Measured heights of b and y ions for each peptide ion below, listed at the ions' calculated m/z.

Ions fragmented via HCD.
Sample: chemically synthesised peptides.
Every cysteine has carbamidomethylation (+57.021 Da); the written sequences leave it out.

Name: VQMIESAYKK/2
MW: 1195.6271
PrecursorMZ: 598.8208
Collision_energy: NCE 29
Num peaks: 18
147.113 6 y1
228.134 68 b2
275.208 5 y2
359.175 16 b3
363.195 1 y6++
419.737 2 y7++
438.271 5 y3
472.259 2 b4
485.257 5 y8++
509.308 3 y4
549.287 13 y9++
596.340 13 y5
601.301 1 b5
725.383 24 y6
759.371 1 b7
838.467 32 y7
969.507 100 y8
1097.566 4 y9

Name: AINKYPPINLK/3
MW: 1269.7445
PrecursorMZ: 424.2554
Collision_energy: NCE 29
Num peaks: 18
147.113 16 y1
185.128 17 b2
260.197 8 y2
292.692 4 y5++
299.171 7 b3
341.218 24 y6++
344.195 2 b6++
374.240 29 y3
427.266 18 b4
486.797 3 y8++
487.324 16 y4
543.819 4 y9++
584.377 89 y5
590.330 51 b5
681.429 100 y6
687.382 3 b6
844.493 22 y7
972.588 1 y8

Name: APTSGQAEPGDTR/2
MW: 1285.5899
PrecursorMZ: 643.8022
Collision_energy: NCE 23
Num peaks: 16
169.097 14 b2
270.145 14 b3
276.167 100 y2
542.257 27 b6
545.268 74 y5
559.757 17 y11++
608.284 56 y12++
613.294 25 b7
674.310 26 y6
742.337 54 b8
745.348 29 y7
873.406 11 y8
930.428 17 y9
1011.438 67 b11
1017.460 20 y10
1118.507 16 y11

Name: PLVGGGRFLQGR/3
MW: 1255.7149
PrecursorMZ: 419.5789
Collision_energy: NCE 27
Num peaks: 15
175.119 1 y1
211.144 15 b2
232.140 1 y2
310.213 2 b3
360.199 1 y3
367.234 1 b4
417.241 1 y7++
445.751 2 y8++
473.283 1 y4
474.262 35 y9++
513.298 1 b10++
523.796 100 y10++
580.338 45 y11++
620.352 1 y5
890.495 1 y8

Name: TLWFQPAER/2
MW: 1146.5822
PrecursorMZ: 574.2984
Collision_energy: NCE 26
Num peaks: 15
175.119 3 y1
215.139 27 b2
300.659 2 y5++
304.162 1 y2
374.193 1 y6++
375.199 1 y3
401.218 22 b3
467.233 40 y7++
472.251 64 y4
523.775 2 y8++
548.287 6 b4
600.310 47 y5
676.345 3 b5
747.378 77 y6
933.458 100 y7

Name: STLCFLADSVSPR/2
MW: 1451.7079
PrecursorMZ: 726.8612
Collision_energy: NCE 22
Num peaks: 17
175.119 8 y1
272.172 64 y2
359.204 75 y3
462.202 24 b4
545.304 36 y5
576.279 24 y10++
609.270 25 b5
632.821 41 y11++
660.331 75 y6
722.354 12 b6
731.368 100 y7
844.452 96 y8
908.418 13 b8
991.521 63 y9
995.450 8 b9
1151.551 53 y10
1181.551 10 b11